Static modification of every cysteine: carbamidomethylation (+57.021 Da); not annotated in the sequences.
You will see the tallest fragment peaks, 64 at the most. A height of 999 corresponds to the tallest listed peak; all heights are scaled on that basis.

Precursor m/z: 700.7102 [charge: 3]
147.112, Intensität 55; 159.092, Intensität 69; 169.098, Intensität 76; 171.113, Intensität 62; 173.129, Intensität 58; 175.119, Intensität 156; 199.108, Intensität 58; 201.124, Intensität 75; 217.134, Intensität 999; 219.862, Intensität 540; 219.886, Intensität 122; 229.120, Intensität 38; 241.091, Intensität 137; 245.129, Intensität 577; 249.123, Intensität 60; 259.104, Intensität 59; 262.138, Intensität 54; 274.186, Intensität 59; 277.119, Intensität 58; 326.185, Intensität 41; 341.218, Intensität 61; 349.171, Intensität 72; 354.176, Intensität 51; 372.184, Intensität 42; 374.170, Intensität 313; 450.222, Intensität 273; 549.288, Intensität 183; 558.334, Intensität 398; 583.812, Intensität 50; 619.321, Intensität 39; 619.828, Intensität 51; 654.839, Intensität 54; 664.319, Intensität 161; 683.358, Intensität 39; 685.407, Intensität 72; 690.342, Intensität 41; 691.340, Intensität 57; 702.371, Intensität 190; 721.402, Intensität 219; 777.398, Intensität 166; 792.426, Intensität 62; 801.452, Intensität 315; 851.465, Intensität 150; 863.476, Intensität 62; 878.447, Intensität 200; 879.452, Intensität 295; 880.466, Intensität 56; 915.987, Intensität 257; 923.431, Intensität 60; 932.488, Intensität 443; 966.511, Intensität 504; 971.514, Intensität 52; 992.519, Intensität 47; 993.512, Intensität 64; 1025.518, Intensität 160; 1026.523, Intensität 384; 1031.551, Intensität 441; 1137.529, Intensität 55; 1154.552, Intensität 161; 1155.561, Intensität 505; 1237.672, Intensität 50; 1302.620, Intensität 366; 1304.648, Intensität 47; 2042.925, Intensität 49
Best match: APTETIRPEIEAAYGALAAR
How sure: 0.90
Close rivals: none
PTMs: none
Error: +3.6 ppm
Matched intensity: 19%
Backbone bonds with an ion: 9 of 19
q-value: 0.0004
Measured neutral mass: 2099.109 Da
Peaks accounted for: 175.119 = y1, 558.334 = y6, 721.402 = y7, 792.426 = y8, 863.476 = y9, 992.519 = y10, 851.465 = y16^2+, 915.987 = y17^2+, 966.511 = y18^2+, 169.098 = b2, 619.321 = b11^2+, 654.839 = b12^2+, 619.828 = b11^2+ isotope

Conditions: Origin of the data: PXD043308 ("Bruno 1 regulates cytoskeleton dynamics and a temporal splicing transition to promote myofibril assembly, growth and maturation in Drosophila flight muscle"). Source organism: Drosophila melanogaster. Sample conditions: material: flight muscle. Digest: trypsin. Instrument: Q Exactive HF, HCD.